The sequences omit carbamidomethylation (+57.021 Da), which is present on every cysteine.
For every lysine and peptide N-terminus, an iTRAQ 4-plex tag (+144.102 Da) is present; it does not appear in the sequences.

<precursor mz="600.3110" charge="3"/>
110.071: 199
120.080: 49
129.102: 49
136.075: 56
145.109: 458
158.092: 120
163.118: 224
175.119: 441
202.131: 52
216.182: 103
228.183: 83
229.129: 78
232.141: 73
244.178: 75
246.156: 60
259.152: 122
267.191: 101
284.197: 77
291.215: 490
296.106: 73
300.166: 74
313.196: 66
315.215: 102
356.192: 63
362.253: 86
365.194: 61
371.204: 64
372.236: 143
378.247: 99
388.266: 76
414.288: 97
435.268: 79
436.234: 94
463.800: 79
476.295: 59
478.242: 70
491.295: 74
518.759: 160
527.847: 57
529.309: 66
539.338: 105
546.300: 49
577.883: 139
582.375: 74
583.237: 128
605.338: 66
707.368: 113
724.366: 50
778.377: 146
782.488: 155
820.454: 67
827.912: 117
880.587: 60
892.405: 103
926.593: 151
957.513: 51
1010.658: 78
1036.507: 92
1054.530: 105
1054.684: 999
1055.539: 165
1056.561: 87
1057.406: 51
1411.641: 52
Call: VFNTTERDEQGSK - 65%
Precursor neutral mass: 1797.911 Da
Identified fragments:
- 120.080: Imm-F
- 145.109: tag ion
- 216.182: a1
- 244.178: b1
- 291.215: y1
- 378.247: y2
- 435.268: y3
- 546.300: y4-NH3
- 778.377: y12++

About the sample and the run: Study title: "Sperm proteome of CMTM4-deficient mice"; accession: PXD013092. Derived from Mus musculus. Conditions of this sample: material: sperm; itraq mix: Cmtm4 knockout and wild type. Protease: trypsin. MS/MS acquired on Q Exactive.